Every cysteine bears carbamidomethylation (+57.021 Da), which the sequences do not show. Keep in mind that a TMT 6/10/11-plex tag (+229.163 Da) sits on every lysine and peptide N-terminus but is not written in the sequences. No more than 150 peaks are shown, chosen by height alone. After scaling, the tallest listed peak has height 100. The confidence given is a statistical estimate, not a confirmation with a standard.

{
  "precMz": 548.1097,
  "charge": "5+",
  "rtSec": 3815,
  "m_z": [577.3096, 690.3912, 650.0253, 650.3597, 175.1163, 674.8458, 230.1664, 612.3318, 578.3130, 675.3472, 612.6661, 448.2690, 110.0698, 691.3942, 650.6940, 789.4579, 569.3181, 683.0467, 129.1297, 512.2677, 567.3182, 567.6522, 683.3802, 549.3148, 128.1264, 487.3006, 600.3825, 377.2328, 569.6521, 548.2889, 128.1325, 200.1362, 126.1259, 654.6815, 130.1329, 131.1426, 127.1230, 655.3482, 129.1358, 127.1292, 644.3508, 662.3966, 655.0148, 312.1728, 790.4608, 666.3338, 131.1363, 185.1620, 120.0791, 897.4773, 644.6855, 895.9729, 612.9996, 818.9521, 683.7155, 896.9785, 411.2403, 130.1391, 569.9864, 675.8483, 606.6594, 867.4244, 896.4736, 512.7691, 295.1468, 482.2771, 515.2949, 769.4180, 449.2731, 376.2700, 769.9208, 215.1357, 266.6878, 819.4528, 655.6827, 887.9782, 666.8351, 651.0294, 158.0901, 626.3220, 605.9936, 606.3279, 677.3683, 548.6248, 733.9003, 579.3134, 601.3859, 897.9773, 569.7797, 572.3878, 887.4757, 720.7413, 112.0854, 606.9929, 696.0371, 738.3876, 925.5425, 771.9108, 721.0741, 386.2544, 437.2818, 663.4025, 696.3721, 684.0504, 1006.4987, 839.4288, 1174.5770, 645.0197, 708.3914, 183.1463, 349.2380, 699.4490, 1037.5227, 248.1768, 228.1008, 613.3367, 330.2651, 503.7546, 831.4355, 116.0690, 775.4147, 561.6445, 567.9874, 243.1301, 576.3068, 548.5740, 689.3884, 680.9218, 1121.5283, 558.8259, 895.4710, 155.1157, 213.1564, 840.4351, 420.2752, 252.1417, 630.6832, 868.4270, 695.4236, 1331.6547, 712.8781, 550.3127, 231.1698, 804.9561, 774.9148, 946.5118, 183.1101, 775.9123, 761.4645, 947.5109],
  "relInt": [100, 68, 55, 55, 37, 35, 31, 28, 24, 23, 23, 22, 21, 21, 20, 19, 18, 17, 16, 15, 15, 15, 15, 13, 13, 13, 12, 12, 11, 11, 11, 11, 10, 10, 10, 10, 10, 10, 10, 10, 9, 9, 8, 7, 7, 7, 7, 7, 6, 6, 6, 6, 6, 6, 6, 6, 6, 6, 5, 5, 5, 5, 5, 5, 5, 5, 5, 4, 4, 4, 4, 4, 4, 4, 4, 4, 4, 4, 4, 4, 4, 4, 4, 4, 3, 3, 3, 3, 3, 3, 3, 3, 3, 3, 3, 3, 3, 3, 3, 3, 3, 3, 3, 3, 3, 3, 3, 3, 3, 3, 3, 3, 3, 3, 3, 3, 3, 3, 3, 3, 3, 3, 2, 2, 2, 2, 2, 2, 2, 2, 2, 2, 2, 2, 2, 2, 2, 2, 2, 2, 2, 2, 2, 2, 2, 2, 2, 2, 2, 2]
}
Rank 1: FAELVLEKPLDREQQAVHR
P(correct): 99%
Molecular formula: C117[13C]8H204N32[15N]2O34 | Error: -13.4 ppm | Intensity explained: 76% | Bond coverage: 17 of 18 | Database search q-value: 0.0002 | Source protein: MKIAA1400 protein (Pcdh10, Q80TE2) | Residues whose order the peaks leave open: none
Assigned peaks: 110.0698 is immonium H; 112.0854 is immonium R-NH3; 120.0791 is immonium F; 126.1259 is reporter ion; 127.1230 is reporter ion; 127.1292 is reporter ion; 128.1264 is reporter ion; 128.1325 is reporter ion; 129.1297 is reporter ion; 129.1358 is reporter ion; 130.1329 is reporter ion; 130.1391 is reporter ion; 131.1363 is reporter ion; 131.1426 is reporter ion; 158.0901 is y1-NH3; 175.1163 is y1; 185.1620 is int(LV-CO); 213.1564 is int(LV); 215.1357 is int(EL-CO); 230.1664 is cleaved tag; 231.1698 is cleaved tag 13C; 243.1301 is int(EL); 295.1468 is y2-NH3; 312.1728 is y2; 349.2380 is a1; 377.2328 is b1; 411.2403 is y3; 420.2752 is a2; 448.2690 is b2; 449.2731 is b2 13C; 482.2771 is y4; 487.3006 is int(EK); 503.7546 is y8-NH3++; 512.2677 is y8++; 512.7691 is y8++ 13C; 569.3181 is y12+++; 569.6521 is y12+++ 13C; 569.7797 is y9++; 569.9864 is y12+++ 13C2; 577.3096 is b3; 578.3130 is b3 13C; 579.3134 is b3 13C2; 600.3825 is int(LEK); 601.3859 is int(LEK) 13C; 612.3318 is y13+++; 612.6661 is y13+++ 13C; 612.9996 is y13+++ 13C2; 613.3367 is y13+++ 13C3; 626.3220 is y10++; 650.0253 is y14+++; 650.3597 is y14+++ 13C; 650.6940 is y14+++ 13C2; 651.0294 is y14+++ 13C3; 662.3966 is a4; 663.4025 is a4 13C; 666.3338 is y11-NH3++; 666.8351 is y11-NH3++ 13C; 674.8458 is y11++; 675.3472 is y11++ 13C; 675.8483 is y11++ 13C2; 683.0467 is y15+++; 683.3802 is y15+++ 13C; 683.7155 is y15+++ 13C2; 684.0504 is y15+++ 13C3; 690.3912 is b4; 691.3942 is b4 13C; 699.4490 is int(VLEK); 720.7413 is y16+++; 721.0741 is y16+++ 13C; 738.3876 is y6; 761.4645 is a5; 789.4579 is b5; 790.4608 is b5 13C; 867.4244 is y7; 868.4270 is y7 13C; 1006.4987 is y8-NH3; 1121.5283 is y9-NH3; 1331.6547 is y11-NH3

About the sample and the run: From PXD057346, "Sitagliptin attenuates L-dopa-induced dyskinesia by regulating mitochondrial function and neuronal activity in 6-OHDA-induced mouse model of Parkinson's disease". In terms of species, the sample is from Mus musculus. Sample details: run type: fraction series; material: striatum; mixed conditions: vehicle + L-dopa and sitagliptin + L-dopa; fraction: fraction 11. Proteolysis: trypsin. Instrument used: Orbitrap Exploris 240. Fragmentation used: HCD.